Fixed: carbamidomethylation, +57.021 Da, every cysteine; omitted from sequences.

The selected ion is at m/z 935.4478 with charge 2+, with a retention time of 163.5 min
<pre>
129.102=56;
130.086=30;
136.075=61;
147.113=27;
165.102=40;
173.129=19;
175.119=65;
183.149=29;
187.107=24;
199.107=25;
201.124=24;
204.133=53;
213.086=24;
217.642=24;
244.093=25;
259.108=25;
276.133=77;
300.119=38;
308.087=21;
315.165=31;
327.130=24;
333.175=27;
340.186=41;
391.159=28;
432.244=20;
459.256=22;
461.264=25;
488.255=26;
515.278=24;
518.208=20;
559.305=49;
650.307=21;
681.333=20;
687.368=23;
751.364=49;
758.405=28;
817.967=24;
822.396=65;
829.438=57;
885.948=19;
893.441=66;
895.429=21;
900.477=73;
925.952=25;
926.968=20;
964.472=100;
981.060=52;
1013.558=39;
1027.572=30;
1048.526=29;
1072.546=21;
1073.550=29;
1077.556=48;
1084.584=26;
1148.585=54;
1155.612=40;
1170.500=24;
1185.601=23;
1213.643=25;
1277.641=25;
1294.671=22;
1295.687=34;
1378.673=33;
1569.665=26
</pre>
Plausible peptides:
1) FQDTTEALAAATAM(+15.99)VEGK	99%
Modifications: oxidation on M14 | Calculated monoisotopic mass: 1868.8826 Da | Backbone bonds with an ion: 15 of 17 | From protein: Nucleolar protein 58 (nop58, Q6P6X6) | Measured neutral mass: 1868.881 Da | Residues the ladder does not order: F1-Q2, A13-M14
Peak assignments:
y1-H2O 129.102
y1-NH3 130.086
y1 147.113
y2-NH3 187.107
y2 204.133
b2-NH3 259.108
b2 276.133
y3-H2O 315.165
y3 333.175
b3 391.159
y4 432.244
y5-CH4SO 515.278
y6 650.307
y14-NH3^2+ 681.333
y7-CH4SO 687.368
y7 751.364
y8-CH4SO 758.405
y8 822.396
y9-CH4SO 829.438
y9 893.441
y10-CH4SO 900.477
y10 964.472
y11-CH4SO 1013.558
y11 1077.556
y12 1148.585
y13-CH4SO 1213.643
y13 1277.641
y14 1378.673

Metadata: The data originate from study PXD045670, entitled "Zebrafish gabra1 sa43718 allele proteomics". Sample from Danio rerio. Sample details: material: whole brain homogenate. Protease for the digest: trypsin. Run on Q Exactive.